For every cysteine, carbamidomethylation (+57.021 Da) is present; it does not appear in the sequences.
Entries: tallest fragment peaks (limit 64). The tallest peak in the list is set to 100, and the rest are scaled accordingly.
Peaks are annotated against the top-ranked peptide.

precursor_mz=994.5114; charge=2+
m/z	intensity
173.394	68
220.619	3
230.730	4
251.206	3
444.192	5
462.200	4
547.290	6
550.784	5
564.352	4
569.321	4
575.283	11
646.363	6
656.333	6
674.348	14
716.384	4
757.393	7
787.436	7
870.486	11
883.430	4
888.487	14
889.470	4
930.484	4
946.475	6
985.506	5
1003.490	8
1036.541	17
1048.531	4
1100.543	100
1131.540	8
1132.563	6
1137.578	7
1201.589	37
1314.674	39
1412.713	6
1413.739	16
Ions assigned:
* 946.48 = y10+
* 1003.49 = y11+
* 1100.54 = y12+
* 1201.59 = y13+
* 1314.67 = y14+
* 1413.74 = y15+
* 462.20 = b5+
* 575.28 = b6+
* 674.35 = b7+
* 787.44 = b8+
* 888.49 = b9+
* 1036.54 = y12-CH4SO+
* 444.19 = b5-H2O+
* 656.33 = b7-H2O+
* 547.29 = a6+
* 985.51 = p-H2O++
Top candidate: AFGADLVLTPGPEGM[Oxidation]GGAIAK
Confidence: 90%
PTMs: oxidation on M15; Molecular formula: C88H142N22O28S; Bond coverage: 7 of 20; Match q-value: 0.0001; Species: Ferrimicrobium acidiphilum; Order taken from the database: A1-D5, P12-K21

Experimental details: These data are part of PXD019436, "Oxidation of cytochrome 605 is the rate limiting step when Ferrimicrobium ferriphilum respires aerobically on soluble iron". The sample originates from Ferrimicrobium acidiphilum DSM 19497. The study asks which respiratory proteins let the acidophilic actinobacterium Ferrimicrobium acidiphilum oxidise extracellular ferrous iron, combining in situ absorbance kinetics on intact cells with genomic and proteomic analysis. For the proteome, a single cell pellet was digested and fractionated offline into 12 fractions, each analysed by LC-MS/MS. Experimental condition: run type: fraction series; strain: DSM 19497; material: cells; fraction: basic reverse phase fraction 12. The protease here was trypsin. The spectra come from Orbitrap Fusion, and fragmentation was by HCD.